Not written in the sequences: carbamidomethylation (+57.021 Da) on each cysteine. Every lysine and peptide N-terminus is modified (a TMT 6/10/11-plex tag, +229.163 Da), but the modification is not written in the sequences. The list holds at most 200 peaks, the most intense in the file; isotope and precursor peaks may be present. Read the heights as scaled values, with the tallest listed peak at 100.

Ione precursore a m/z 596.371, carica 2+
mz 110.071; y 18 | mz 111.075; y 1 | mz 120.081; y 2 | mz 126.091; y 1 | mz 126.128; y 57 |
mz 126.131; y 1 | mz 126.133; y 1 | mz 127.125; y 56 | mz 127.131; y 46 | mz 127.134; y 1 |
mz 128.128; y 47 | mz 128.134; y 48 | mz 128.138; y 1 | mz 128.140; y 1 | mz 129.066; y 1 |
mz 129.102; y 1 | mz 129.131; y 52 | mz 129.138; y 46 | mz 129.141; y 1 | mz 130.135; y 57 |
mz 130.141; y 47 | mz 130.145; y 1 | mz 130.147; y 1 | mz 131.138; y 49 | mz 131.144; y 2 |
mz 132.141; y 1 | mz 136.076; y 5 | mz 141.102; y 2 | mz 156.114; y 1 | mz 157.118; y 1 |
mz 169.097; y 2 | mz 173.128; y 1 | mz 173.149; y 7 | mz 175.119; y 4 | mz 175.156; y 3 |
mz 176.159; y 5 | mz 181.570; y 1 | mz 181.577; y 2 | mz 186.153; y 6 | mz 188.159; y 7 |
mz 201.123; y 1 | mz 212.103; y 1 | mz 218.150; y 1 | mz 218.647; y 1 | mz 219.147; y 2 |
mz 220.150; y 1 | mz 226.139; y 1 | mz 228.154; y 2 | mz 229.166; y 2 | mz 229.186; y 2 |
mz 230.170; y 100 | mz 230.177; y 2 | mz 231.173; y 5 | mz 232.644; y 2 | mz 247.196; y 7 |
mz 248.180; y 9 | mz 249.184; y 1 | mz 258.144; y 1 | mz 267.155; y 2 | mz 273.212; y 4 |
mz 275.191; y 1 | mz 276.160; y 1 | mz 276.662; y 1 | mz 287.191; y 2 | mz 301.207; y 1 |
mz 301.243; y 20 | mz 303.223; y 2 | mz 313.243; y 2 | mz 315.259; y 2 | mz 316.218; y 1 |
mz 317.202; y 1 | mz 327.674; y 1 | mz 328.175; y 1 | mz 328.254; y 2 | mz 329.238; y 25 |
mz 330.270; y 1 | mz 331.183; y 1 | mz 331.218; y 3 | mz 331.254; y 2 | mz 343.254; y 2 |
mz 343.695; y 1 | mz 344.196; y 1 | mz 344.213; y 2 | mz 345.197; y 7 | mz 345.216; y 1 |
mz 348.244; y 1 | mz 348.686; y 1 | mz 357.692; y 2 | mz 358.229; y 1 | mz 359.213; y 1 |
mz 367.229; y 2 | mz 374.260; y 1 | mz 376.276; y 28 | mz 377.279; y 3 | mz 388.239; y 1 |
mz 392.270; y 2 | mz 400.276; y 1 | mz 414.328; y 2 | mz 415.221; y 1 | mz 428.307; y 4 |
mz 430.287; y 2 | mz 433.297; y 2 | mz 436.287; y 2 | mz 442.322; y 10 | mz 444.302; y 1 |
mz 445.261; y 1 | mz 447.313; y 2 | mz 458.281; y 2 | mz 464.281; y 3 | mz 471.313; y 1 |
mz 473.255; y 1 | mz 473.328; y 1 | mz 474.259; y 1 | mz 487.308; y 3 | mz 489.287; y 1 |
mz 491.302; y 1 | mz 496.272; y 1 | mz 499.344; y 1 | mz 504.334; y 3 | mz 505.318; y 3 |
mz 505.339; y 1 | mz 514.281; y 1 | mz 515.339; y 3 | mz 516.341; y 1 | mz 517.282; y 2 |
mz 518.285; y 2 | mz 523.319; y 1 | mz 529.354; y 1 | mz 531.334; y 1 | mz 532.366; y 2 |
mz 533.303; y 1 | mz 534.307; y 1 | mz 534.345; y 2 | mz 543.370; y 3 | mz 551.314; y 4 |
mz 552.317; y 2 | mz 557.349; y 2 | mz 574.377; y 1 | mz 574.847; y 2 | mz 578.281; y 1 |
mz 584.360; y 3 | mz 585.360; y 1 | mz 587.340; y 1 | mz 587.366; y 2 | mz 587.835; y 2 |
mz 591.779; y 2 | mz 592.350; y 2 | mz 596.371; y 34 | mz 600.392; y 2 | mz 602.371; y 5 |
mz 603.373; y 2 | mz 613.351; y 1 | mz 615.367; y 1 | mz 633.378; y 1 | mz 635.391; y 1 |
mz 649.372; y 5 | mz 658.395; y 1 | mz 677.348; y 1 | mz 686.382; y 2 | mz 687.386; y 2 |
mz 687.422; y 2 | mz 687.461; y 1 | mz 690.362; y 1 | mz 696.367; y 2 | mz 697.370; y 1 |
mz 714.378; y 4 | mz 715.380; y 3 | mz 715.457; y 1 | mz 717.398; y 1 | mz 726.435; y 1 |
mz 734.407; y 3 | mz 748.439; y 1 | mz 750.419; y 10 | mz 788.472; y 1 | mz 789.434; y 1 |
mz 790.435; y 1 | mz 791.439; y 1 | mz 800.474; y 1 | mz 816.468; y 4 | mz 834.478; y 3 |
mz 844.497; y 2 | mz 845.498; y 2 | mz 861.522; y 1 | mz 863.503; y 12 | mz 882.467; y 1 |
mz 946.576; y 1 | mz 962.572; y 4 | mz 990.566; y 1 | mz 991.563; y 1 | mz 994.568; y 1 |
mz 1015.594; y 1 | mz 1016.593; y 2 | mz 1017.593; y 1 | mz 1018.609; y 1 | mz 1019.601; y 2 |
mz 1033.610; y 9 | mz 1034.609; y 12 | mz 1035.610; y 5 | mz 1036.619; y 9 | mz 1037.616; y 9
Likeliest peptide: VLTGSEK (prob. 99%)
Mods: only the fixed ones | Backbone bonds with an ion: 6 of 6 | Protein match: Phospholipid-transporting ATPase ABCA1 (Abca1, P41233)
Fragment matches: 376.276 (y1 +K) | 505.318 (y2 +E) | 592.350 (y3 +S) | 649.372 (y4 +G) | 750.419 (y5 +T) | 863.503 (y6 +L) | 329.238 (b1 +V) | 442.322 (b2 +L) | 543.370 (b3 +T) | 600.392 (b4 +G) | 687.422 (b5 +S) | 816.468 (b6 +E) | 487.308 (y2-H2O) | 845.498 (y6-H2O) | 301.243 (a1) | 414.328 (a2) | 788.472 (a6) | 587.366 (prec-H2O(2+)) | 596.371 (prec(2+)) | 230.170 (intact tag) | 126.128 (reporter) | 126.131 (reporter) | 126.133 (reporter) | 127.125 (reporter) | 127.131 (reporter) | 127.134 (reporter) | 128.128 (reporter) | 128.134 (reporter) | 128.138 (reporter) | 128.140 (reporter) | 129.131 (reporter) | 129.138 (reporter) | 129.141 (reporter) | 130.135 (reporter) | 130.141 (reporter) | 130.145 (reporter) | 130.147 (reporter) | 131.138 (reporter) | 131.144 (reporter) | 132.141 (reporter 13C) | 231.173 (intact tag 13C) | 377.279 (y1 13C)
Probable second peptide in the scan: PHSYPALSAEQK, charge 3, m/z 596.00; its peaks: 464.281 (b2) | 504.334 (y2) | 551.314 (b3) | 633.378 (y3) | 714.378 (b4) | 882.467 (b6)

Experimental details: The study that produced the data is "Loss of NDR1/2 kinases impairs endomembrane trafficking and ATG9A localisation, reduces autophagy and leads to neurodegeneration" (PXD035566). The biological material was derived from Mus musculus. Recorded for this sample: strain: C57BL/6J background; material: hippocampus; time: postnatal day 20; extract: total proteome (phospho-enrichment flow-through), high-pH reversed-phase fraction; tmt mix: 5 control and 5 Ndr1/2 double knockout hippocampi; fraction: high-pH fraction 4. The digest was prepared with trypsin. Recorded with HCD fragmentation (instrument: Orbitrap Eclipse).